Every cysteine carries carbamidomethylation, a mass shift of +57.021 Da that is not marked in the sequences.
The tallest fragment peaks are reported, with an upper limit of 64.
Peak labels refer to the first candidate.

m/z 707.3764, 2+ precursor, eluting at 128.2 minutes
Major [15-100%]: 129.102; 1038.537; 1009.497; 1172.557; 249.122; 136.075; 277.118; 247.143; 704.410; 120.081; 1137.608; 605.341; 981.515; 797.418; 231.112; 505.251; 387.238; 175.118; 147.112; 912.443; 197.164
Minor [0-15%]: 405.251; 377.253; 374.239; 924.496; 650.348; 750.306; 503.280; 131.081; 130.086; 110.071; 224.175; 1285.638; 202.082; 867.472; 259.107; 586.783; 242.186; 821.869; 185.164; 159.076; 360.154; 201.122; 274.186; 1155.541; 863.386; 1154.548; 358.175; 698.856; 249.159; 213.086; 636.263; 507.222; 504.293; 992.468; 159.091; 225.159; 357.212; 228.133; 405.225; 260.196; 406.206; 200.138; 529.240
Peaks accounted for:
| m/z | ion |
|---|---|
| 147.112 | y1 |
| 260.196 | y2 |
| 374.239 | y3 |
| 503.280 | y4 |
| 650.348 | y5 |
| 797.418 | y6 |
| 912.443 | y7 |
| 1009.497 | y8 |
| 505.251 | y8^2+ |
| 1172.557 | y9 |
| 586.783 | y9^2+ |
| 1285.638 | y10 |
| 242.186 | b2 |
| 405.251 | b3 |
| 1154.548 | b9 |
| 129.102 | y1-H2O |
| 130.086 | y1-NH3 |
| 357.212 | y3-NH3 |
| 992.468 | y8-NH3 |
| 1155.541 | y9-NH3 |
| 224.175 | b2-H2O |
| 225.159 | b2-NH3 |
| 387.238 | b3-H2O |
| 377.253 | a3 |
| 698.856 | precursor-NH3^2+ |
| 200.138 | internal NL-CO |
| 213.086 | internal PD |
| 228.133 | internal NL |
| 249.122 | internal FE-CO |
| 259.107 | internal FE-H2O |
| 277.118 | internal FE |
| 360.154 | internal PDF |
| 507.222 | internal PDFF |
| 636.263 | internal PDFFE |
| 750.306 | internal PDFFEN |
| 120.081 | F immonium |
| 136.075 | Y immonium |
Peptide call: KIYPDFFENLK (99%)
Mods: none; Error: +3.0 ppm; Explained intensity: 62%; Bond coverage: 10 of 10; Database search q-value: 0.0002; Observed mass: 1412.738 Da

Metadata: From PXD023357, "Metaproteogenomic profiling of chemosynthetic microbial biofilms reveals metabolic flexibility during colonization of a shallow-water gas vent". The sample: organism: microbial mat metagenome (Epsilon- and Gammaproteobacteria); material: filamentous microbial biofilm; setting: shallow-water marine gas vent, about 3 m depth; extract: total protein, Laemmli buffer and urea, in-gel trypsin digest; method: label-free nanoLC-MS/MS, C18, Q Exactive HF, data-dependent acquisition. Cleaved with trypsin.